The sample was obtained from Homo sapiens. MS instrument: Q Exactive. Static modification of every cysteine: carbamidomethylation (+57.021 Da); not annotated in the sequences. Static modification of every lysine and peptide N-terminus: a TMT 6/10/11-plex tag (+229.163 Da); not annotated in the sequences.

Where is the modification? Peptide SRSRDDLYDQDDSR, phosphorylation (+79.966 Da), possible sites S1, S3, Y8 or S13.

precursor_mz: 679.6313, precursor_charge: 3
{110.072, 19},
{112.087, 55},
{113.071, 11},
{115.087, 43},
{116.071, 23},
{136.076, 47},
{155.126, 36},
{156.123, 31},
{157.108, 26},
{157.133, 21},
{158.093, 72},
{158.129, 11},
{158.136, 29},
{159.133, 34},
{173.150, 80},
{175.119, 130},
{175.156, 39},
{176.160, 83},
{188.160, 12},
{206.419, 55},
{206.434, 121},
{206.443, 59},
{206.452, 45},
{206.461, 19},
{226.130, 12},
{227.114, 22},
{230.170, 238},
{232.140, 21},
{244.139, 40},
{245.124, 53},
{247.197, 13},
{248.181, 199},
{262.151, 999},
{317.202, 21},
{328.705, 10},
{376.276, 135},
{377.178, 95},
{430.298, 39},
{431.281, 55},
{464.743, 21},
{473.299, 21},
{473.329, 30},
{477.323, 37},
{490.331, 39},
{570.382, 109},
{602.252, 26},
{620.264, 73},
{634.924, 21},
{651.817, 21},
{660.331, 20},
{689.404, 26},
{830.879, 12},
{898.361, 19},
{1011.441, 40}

Answer: S3 (SRS(+79.97)RDDLYDQDDSR). Placement on S3 fits b1 at 317.202 and b2 at 473.299; placement on S1 does not. For y7 at 898.361 and y8 at 1011.441, S3 gives a match and placement on Y8 gives none. The signal assigned to y2 at 262.151, y3 at 377.178 and y5 at 620.264 is compatible with S3 and not with S13.

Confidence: probable
Identified fragments:
262.151  y2
230.170  intact tag
175.119  y1
377.178  y3
620.264  y5
158.093  y1-NH3
112.087  immonium R-NH3
245.124  y2-NH3
136.076  immonium Y
244.139  y2-H2O
1011.441  y8
602.252  y5-H2O
157.108  y1-H2O
464.743  b6-H3PO4++
317.202  b1
473.299  b2
660.331  b9-H3PO4++
898.361  y7